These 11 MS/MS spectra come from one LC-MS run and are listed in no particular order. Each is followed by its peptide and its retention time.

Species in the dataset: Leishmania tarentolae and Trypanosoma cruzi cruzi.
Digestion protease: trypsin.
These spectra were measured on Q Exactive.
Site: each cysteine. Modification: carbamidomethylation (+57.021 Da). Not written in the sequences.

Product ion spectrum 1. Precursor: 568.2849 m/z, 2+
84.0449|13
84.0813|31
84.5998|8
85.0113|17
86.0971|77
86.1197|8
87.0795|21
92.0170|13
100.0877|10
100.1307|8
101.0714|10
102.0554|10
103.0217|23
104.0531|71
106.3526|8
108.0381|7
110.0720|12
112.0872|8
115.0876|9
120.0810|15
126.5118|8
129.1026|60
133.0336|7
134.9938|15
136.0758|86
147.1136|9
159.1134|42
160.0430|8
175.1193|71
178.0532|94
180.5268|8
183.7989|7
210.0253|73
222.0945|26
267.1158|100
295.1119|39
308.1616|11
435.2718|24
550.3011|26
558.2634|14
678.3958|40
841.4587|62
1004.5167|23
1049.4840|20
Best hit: MYYKDFLR - firm
Peak identities:
ion	m/z
immonium K-17	84.0813
immonium L/I	86.0971
immonium M	104.0531
immonium R-17	112.0872
immonium F	120.0810
immonium Y	136.0758
y(1)	175.1193
a(2)	267.1158
b(2)	295.1119
y(3)	435.2718
y(4)	550.3011
y(5)	678.3958
y(6)	841.4587
y(7)	1004.5167
tR = 90.6 min

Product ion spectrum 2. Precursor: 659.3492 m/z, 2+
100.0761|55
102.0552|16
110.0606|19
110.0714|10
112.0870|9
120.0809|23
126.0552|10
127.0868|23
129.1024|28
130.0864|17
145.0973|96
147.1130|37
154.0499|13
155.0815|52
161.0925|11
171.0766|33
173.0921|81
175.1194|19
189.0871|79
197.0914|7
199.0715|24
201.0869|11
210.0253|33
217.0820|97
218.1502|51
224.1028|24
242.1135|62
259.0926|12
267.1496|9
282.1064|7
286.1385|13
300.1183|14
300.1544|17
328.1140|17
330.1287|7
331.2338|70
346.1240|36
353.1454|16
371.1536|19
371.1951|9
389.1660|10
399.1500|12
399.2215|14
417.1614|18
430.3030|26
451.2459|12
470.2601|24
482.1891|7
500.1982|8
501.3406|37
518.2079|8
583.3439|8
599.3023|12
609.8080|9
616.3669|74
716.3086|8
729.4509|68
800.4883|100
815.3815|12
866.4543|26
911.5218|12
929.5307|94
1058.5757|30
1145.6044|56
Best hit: ATSEEALDAVLAK - firm
Peak identities:
ion	m/z
immonium E	102.0552
y(1)-18	129.1024
y(1)-17	130.0864
a(2)	145.0973
y(1)	147.1130
b(2)-18	155.0815
int. TS-28	161.0925
int. TS-18	171.0766
b(2)	173.0921
int. TS	189.0871
int. SE-18	199.0715
int. EA	201.0869
int. SE	217.0820
y(2)	218.1502
b(3)-18	242.1135
int. EE	259.0926
int. DAV	286.1385
int. ALD	300.1544
int. SEE-18	328.1140
int. EEA	330.1287
y(3)	331.2338
int. SEE	346.1240
b(4)-18	371.1536
int. ALDA	371.1951
b(4)	389.1660
int. LDAV	399.2215
int. SEEA	417.1614
y(4)	430.3030
b(5)-18	500.1982
y(5)	501.3406
b(5)	518.2079
y(6)	616.3669
y(7)	729.4509
y(8)	800.4883
y(9)-18	911.5218
y(9)	929.5307
y(10)	1058.5757
y(11)	1145.6044
tR = 100.9 min

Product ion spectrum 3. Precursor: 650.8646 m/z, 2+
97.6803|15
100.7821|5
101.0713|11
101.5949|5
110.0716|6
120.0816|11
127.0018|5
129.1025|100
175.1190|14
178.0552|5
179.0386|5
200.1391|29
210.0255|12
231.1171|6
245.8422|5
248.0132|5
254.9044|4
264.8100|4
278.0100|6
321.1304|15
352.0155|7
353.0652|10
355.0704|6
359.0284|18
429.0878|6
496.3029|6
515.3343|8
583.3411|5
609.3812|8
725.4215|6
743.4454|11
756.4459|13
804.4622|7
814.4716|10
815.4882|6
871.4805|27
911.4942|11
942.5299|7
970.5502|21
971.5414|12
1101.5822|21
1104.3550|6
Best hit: AKMVDFLHALR - firm
Peak identities:
ion	m/z
immonium H	110.0716
immonium F	120.0816
y(1)	175.1190
b(2)	200.1391
y(4)	496.3029
y(5)	609.3812
y(6)	756.4459
y(7)	871.4805
y(8)	970.5502
y(9)	1101.5822
tR = 104.0 min

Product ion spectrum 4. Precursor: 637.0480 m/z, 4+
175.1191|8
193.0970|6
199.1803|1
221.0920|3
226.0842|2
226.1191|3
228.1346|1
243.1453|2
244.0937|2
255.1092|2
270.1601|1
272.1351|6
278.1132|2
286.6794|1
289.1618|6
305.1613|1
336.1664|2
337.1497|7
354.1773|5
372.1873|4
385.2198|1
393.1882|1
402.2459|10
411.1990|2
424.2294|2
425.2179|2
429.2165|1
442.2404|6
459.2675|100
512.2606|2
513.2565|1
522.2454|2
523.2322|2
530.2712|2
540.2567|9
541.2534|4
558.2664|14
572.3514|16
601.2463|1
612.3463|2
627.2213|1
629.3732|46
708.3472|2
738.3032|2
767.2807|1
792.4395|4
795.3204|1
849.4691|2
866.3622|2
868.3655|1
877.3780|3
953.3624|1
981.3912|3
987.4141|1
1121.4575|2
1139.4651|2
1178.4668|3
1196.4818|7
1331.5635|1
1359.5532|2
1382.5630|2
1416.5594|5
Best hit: ENKWPAWMDHGADGTGYGIGLNR - firm
Peak identities:
ion	m/z
y(1)	175.1191
int. GY-28	193.0970
int. GY	221.0920
b(2)-18	226.0842
int. LN	228.1346
int. NK	243.1453
b(2)	244.0937
y(2)-17	272.1351
int. GYG	278.1132
y(5)^2	286.6794
y(2)	289.1618
b(3)-18	354.1773
b(3)	372.1873
y(3)-17	385.2198
y(3)	402.2459
y(4)-17	442.2404
y(4)	459.2675
b(8)^2	522.2454
a(4)	530.2712
b(4)-18	540.2567
int. WPAW	541.2534
b(4)	558.2664
y(5)	572.3514
int. PAWMD	601.2463
y(6)-17	612.3463
y(6)	629.3732
b(6)-18	708.3472
int. PAWMDH	738.3032
y(7)	792.4395
b(16)-18^2	868.3655
b(16)^2	877.3780
b(18)^2	987.4141
tR = 119.8 min

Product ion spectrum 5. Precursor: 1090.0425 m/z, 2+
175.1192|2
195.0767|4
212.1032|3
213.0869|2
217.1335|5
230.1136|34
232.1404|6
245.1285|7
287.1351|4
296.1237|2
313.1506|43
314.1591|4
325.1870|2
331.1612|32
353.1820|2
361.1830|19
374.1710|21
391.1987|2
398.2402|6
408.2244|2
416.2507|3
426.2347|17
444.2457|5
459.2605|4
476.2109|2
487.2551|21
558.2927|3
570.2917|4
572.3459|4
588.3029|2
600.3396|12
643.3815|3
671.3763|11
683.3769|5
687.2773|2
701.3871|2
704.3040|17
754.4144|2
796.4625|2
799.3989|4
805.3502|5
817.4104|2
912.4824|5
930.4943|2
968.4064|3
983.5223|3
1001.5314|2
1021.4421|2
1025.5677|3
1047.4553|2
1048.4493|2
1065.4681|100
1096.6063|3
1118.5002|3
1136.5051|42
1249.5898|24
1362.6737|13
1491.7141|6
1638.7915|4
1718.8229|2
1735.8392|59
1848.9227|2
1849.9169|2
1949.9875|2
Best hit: TQTLPFELLAPYTPMDEGR - firm
Peak identities:
ion	m/z
y(1)	175.1192
b(2)-18	212.1032
b(2)-17	213.0869
int. PF-28	217.1335
b(2)	230.1136
y(2)	232.1404
int. PF	245.1285
b(3)-18	313.1506
b(3)	331.1612
y(3)	361.1830
int. PFE	374.1710
a(4)	416.2507
b(4)-18	426.2347
b(4)	444.2457
int. TLPF	459.2605
y(4)	476.2109
int. LPFE	487.2551
int. PFELL	600.3396
int. PFELLA	671.3763
y(6)-17	687.2773
y(6)	704.3040
b(7)-18	799.3989
y(7)	805.3502
b(7)	817.4104
b(8)-18	912.4824
b(8)	930.4943
y(8)	968.4064
b(9)-18	1025.5677
y(9)-18	1047.4553
y(9)-17	1048.4493
y(9)	1065.4681
b(10)-18	1096.6063
y(10)-18	1118.5002
y(10)	1136.5051
y(11)	1249.5898
y(12)	1362.6737
y(13)	1491.7141
y(14)	1638.7915
y(15)-17	1718.8229
y(15)	1735.8392
y(16)	1848.9227
y(16) iso1	1849.9169
tR = 138.1 min

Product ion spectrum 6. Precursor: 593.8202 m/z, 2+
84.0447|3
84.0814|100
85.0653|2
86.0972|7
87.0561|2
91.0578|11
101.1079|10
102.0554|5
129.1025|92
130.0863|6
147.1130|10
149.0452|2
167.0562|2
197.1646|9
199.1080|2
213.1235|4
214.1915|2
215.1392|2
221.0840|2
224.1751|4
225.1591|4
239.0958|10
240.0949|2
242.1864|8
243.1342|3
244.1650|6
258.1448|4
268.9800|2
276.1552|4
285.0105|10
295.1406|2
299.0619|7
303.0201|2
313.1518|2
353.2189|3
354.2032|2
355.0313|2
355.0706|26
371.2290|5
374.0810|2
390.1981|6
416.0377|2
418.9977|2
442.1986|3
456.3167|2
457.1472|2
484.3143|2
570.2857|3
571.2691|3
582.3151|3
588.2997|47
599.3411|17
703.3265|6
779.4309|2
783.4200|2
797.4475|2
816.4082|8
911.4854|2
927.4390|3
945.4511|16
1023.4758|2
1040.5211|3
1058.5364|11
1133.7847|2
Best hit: KLELDPTNEK - firm
Peak identities:
ion	m/z
immonium E-18	84.0447
immonium K-17	84.0814
immonium L/I	86.0972
immonium N	87.0561
a(1)	101.1079
immonium E	102.0554
y(1)-18	129.1025
y(1)-17	130.0863
y(1)	147.1130
a(2)	214.1915
b(2)-18	224.1751
b(2)-17	225.1591
b(2)	242.1864
y(2)-18	258.1448
y(2)	276.1552
int. PTN-18	295.1406
int. PTN	313.1518
b(3)-18	353.2189
b(3)-17	354.2032
b(3)	371.2290
y(3)	390.1981
a(4)	456.3167
b(4)	484.3143
y(5)-18	570.2857
y(5)-17	571.2691
b(5)-17	582.3151
y(5)	588.2997
b(5)	599.3411
y(6)	703.3265
b(7)-18	779.4309
b(7)	797.4475
y(7)	816.4082
b(8)	911.4854
y(8)-18	927.4390
y(8)	945.4511
b(9)	1040.5211
y(9)	1058.5364
tR = 51.1 min

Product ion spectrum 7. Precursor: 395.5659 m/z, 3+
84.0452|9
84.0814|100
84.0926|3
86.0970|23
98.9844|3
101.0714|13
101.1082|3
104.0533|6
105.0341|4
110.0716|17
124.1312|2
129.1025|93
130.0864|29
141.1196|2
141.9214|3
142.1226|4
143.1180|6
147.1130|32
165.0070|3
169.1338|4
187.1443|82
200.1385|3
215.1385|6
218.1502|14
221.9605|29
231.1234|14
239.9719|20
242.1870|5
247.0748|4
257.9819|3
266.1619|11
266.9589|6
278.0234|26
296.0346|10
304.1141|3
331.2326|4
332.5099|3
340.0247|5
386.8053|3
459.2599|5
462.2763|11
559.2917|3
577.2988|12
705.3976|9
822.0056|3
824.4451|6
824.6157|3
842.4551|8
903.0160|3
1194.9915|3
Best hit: TLKHKDMLAK - firm
Peak identities:
ion	m/z
immonium K-17	84.0814
immonium L/I	86.0970
immonium K	101.1082
immonium M	104.0533
immonium H	110.0716
y(1)-18	129.1025
y(1)-17	130.0864
y(1)	147.1130
a(2)	187.1443
y(2)-18	200.1385
b(2)	215.1385
y(2)	218.1502
y(3)	331.2326
y(4)	462.2763
y(5)-18	559.2917
y(5)	577.2988
y(6)	705.3976
y(7)-18	824.4451
y(7)	842.4551
tR = 27.3 min

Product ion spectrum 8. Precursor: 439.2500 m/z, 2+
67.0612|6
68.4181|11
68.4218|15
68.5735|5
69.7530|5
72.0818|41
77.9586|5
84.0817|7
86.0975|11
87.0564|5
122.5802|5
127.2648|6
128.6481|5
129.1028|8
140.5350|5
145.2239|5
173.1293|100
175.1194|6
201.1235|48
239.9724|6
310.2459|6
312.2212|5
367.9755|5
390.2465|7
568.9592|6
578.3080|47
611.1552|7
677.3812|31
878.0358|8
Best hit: SLVGMSKR - firm
Peak identities:
ion	m/z
immonium V	72.0818
immonium K-17	84.0817
immonium L/I	86.0975
a(2)	173.1293
y(1)	175.1194
b(2)	201.1235
y(3)	390.2465
y(5)	578.3080
y(6)	677.3812
tR = 32.4 min

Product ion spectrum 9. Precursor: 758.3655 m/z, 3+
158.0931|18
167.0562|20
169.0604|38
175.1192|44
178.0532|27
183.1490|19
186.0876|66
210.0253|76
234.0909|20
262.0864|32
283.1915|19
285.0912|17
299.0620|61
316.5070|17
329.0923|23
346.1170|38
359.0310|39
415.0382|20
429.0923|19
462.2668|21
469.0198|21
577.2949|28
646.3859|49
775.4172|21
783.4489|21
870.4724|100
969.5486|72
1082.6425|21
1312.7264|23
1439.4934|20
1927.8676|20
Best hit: ANCTNGEDVETLVSHALTSVR - firm
Peak identities:
ion	m/z
a(2)	158.0931
b(2)-17	169.0604
y(1)	175.1192
b(2)	186.0876
int. CT-28	234.0909
int. CT	262.0864
b(3)-17	329.0923
b(3)	346.1170
y(4)	462.2668
y(6)	646.3859
y(7)	783.4489
y(8)	870.4724
y(9)	969.5486
y(10)	1082.6425
y(12)	1312.7264
tR = 132.5 min

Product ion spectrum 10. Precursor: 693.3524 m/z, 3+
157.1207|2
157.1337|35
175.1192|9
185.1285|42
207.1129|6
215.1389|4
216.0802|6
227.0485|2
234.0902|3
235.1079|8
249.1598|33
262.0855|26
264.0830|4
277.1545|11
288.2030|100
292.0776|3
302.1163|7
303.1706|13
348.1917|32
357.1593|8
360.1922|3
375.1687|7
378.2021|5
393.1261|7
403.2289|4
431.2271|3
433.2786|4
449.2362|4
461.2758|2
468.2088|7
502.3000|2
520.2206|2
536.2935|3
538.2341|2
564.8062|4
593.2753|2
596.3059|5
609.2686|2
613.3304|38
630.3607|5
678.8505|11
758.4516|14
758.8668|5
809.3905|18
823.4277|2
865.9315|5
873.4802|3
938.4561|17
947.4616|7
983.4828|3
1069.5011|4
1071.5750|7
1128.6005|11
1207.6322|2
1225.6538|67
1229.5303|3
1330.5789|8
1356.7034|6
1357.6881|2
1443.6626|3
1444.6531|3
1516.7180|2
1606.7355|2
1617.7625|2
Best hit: IAYITCMPGPTDKQVDIR - firm
Peak identities:
ion	m/z
a(2)	157.1337
y(1)	175.1192
b(2)	185.1285
int. AY-28	207.1129
int. IT	215.1389
int. TC-28	234.0902
int. AY	235.1079
int. YI-28	249.1598
int. TC	262.0855
int. CM-28	264.0830
int. YI	277.1545
y(2)	288.2030
int. CM	292.0776
b(3)	348.1917
int. ITC-18	357.1593
int. YIT-18	360.1922
int. ITC	375.1687
int. YIT	378.2021
int. TCM	393.1261
y(3)	403.2289
a(4)	433.2786
int. AYIT	449.2362
b(4)	461.2758
int. PGPTD	468.2088
y(4)	502.3000
y(9)^2	536.2935
int. YITC	538.2341
y(10)^2	564.8062
int. PGPTDK	596.3059
y(11)^2	613.3304
y(5)	630.3607
y(12)^2	678.8505
y(6)	758.4516
y(13)^2	758.8668
y(14)^2	809.3905
y(15)^2	865.9315
y(7)	873.4802
y(16)-18^2	938.4561
y(16)^2	947.4616
y(9)	1071.5750
y(10)	1128.6005
y(11)-18	1207.6322
y(11)	1225.6538
y(12)	1356.7034
y(13)	1516.7180
y(14)	1617.7625
tR = 101.9 min

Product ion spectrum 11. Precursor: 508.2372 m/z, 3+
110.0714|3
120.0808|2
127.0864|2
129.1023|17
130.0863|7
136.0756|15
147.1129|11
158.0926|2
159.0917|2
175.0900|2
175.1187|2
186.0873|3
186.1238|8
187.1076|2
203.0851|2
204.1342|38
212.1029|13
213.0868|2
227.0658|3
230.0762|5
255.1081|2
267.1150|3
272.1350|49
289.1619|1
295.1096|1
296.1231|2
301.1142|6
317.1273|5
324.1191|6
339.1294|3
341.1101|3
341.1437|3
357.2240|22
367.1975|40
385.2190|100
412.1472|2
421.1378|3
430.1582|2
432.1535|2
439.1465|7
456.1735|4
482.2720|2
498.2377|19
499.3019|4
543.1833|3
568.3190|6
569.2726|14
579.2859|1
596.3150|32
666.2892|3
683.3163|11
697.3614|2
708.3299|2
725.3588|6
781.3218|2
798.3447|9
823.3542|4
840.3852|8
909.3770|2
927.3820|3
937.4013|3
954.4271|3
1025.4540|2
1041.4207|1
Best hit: RDIPNEDNAMYGK - firm
Peak identities:
ion	m/z
y(1)-18	129.1023
y(1)-17	130.0863
immonium Y	136.0756
y(1)	147.1129
int. NA-28	158.0926
int. AM-28	175.0900
int. NA	186.0873
y(2)-18	186.1238
y(2)-17	187.1076
int. AM	203.0851
y(2)	204.1342
int. PN	212.1029
int. DN	230.0762
b(2)-17	255.1081
int. MY-28	267.1150
b(2)	272.1350
int. MY	295.1096
int. DNA	301.1142
int. NAM	317.1273
int. PNE	341.1437
a(3)	357.2240
y(3)	367.1975
b(3)	385.2190
int. EDNA	430.1582
int. DNAM	432.1535
int. PNED	456.1735
b(4)	482.2720
y(4)	498.2377
a(5)	568.3190
y(5)	569.2726
b(5)-17	579.2859
b(5)	596.3150
y(6)-17	666.2892
y(6)	683.3163
a(6)	697.3614
b(6)-17	708.3299
b(6)	725.3588
y(7)-17	781.3218
y(7)	798.3447
b(7)-17	823.3542
b(7)	840.3852
y(8)-18	909.3770
y(8)	927.3820
b(8)-17	937.4013
b(8)	954.4271
y(9)	1041.4207
tR = 55.5 min